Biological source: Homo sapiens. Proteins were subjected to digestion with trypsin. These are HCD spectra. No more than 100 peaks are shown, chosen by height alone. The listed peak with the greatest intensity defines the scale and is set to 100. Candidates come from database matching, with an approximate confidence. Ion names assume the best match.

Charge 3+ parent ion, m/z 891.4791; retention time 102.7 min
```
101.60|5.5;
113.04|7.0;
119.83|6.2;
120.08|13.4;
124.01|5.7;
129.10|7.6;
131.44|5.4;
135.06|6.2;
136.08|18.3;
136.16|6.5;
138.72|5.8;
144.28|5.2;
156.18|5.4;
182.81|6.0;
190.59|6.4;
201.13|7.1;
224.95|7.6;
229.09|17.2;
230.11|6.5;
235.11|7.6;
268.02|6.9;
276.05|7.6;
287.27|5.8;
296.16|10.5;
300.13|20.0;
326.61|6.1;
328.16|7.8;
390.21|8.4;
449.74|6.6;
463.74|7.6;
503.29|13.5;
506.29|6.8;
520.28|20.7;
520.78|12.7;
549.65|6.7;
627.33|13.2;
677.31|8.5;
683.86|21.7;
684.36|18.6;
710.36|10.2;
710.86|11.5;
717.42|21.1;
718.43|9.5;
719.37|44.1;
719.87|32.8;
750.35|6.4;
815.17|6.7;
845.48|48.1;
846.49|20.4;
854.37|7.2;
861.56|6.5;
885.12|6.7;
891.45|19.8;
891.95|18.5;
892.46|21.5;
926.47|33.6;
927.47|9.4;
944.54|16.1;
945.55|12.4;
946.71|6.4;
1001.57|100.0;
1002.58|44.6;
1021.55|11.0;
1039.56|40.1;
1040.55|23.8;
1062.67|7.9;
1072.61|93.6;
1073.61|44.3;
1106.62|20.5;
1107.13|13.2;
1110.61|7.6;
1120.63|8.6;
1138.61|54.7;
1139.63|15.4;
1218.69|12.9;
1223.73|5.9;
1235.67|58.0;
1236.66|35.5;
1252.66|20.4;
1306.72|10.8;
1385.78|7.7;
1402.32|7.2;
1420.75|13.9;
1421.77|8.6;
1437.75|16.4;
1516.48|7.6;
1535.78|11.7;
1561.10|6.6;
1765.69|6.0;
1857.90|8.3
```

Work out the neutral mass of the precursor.
2671.415 Da, found by subtracting 1.00728 from the m/z and multiplying the difference by 3.

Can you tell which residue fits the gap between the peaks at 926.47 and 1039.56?
The gap equals 113.09 and corresponds to leucine or isoleucine (L/I), which has a residue mass of 113.08.

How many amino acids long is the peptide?
The peptide is 24 residues long.

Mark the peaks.
390.21 y3; 503.29 y4; 717.42 y6; 845.48 y7; 944.54 y8; 1001.57 y9; 1072.61 y10; 1235.67 y11; 1306.72 y12; 1420.75 y13; 926.47 b8; 463.74 b8(2+); 1039.56 b9; 520.28 b9(2+); 1138.61 b10; 1252.66 b11; 683.86 b12(2+); 1437.75 b13; 719.37 b13(2+); 1106.62 y20-H2O(2+); 1021.55 b9-H2O; 1120.63 b10-H2O; 710.36 b13-H2O(2+); 710.86 b13-NH3(2+); 230.11 a2; 229.09 int NN; 235.11 int AY; 300.13 int NNA; 328.16 int VNN; 136.08 imm Y; 684.36 b12(2+) isotope; 719.87 b13(2+) isotope; 927.47 b8 isotope; 945.55 y8 isotope; 1002.58 y9 isotope; 1040.55 b9 isotope; 1073.61 y10 isotope; 1421.77 y13 isotope

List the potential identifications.
EQQGRLDVLVNNAYAGVQTILNTR
Probability correct: 90%